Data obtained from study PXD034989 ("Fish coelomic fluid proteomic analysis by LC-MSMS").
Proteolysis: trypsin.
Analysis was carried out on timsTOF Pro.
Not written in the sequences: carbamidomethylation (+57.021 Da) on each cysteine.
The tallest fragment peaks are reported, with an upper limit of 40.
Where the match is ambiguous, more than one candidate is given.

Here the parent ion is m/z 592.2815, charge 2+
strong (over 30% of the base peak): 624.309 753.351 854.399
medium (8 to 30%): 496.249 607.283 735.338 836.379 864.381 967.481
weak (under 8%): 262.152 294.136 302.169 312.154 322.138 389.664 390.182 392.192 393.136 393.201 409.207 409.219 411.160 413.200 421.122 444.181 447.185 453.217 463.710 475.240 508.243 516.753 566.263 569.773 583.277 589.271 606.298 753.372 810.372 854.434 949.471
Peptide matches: {"DTITEQSFSR": "99%"}
Chemical formula: C49H78N14O20
Error: -2.7 ppm
Matched intensity: 80%
Residues whose order the peaks leave open: D1-T2, S9-R10
What each peak is:
y2	262.152
a3	302.169
b3-H2O	312.154
int(SFS)	322.138
y3-NH3	392.192
y3	409.219
b4-H2O	413.200
y8-H2O^2+	475.240
y4	496.249
prec-H2O^2+	583.277
y5-H2O	606.298
y5-NH3	607.283
y5	624.309
y6-H2O	735.338
y6	753.351
y7	854.399
y8-H2O	949.471
y8	967.481